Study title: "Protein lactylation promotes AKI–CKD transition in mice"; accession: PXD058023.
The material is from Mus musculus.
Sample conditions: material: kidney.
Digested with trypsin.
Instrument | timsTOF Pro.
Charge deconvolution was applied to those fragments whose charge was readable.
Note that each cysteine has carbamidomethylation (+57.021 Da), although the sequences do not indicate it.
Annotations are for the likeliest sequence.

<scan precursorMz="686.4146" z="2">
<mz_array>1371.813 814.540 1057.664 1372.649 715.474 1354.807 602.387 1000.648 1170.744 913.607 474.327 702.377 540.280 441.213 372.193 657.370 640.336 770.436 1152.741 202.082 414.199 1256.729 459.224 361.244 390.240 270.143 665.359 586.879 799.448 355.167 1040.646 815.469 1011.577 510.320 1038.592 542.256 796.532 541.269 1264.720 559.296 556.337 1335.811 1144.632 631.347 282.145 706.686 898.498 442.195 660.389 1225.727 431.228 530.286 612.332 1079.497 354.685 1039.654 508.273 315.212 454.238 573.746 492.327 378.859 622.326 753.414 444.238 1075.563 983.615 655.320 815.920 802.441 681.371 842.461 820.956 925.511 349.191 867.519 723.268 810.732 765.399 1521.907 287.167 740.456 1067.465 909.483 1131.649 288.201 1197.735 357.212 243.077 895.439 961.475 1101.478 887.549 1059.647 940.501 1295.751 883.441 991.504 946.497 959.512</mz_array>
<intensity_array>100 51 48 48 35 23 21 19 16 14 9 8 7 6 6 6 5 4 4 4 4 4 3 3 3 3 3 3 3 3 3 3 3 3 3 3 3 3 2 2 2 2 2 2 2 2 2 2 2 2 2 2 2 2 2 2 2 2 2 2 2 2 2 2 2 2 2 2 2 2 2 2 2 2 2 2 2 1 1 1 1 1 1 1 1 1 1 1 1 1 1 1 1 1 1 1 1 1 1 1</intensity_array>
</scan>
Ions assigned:
361.244,y2 +K[+86.0368]K
474.327,y3 +L
602.387,y4 +Q
715.474,y5 +L
814.540,y6 +V
913.607,y7 +V
1000.648,y8 +S
1057.664,y9 +G
1170.744,y10 +L
202.082,b2 +SN
372.193,b4 +LG
459.224,b5 +S
770.436,b8 +VVL
898.498,b9 +Q
1011.577,b10 +L
1225.727,b11 +K[+86.0368]
983.615,y8-NH3
1039.654,y9-H2O
1040.646,y9-NH3
1152.741,y10-H2O
355.167,b4-NH3
441.213,b5-H2O
442.195,b5-NH3
540.280,b6-H2O
541.269,b6-NH3
640.336,b7-NH3
753.414,b8-NH3
287.167,a3
1371.813,p
357.212,int(LGSV)
Match: SNLGSVVLQLK[+86.0368]K
ID confidence: probable
Formula: C61H110N16O19 | Theoretical neutral mass: 1370.8133 Da | Mass error: +1.0 ppm | Bond coverage: 10 of 11 | Protein: ATP-dependent RNA helicase DHX15 (Dhx15, O35286) | Taxon: Mus musculus | Measured neutral mass: 1370.815 Da